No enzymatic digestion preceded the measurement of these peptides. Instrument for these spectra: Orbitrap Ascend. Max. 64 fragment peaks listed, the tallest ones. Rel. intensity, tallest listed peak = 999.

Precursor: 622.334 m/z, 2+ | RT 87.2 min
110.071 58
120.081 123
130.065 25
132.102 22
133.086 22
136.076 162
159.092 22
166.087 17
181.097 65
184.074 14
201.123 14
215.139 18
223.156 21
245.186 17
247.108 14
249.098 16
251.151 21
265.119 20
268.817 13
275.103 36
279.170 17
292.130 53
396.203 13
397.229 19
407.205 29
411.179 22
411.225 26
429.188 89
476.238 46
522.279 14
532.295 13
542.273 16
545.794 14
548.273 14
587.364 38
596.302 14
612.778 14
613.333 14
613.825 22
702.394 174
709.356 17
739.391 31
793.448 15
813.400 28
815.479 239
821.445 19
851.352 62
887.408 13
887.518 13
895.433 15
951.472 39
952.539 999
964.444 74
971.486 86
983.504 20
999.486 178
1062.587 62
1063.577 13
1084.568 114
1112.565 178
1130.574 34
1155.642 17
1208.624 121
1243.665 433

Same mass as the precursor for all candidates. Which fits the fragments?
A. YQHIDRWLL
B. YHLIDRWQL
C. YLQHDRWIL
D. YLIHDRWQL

A

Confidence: secure, 99%
Peaks accounted for: y1 132.102; y2 245.186; y4 587.364; y5 702.394; y6 815.479; y7 952.539; b2 292.130; b3 429.188; b4 542.273; b6 813.400; b6^2+ 407.205; b7 999.486; b8 1112.565; y8-H2O 1062.587; y8-NH3 1063.577; b2-NH3 275.103; b3-H2O 411.179; b8-NH3^2+ 548.273; a7 971.486; a8 1084.568; prec-H2O^2+ 613.333; prec-NH3^2+ 613.825; prec 1243.665; int(HI-CO) 223.156; int(HI) 251.151; int(HIDR) 522.279; imm H 110.071; imm Y 136.076; imm W 159.092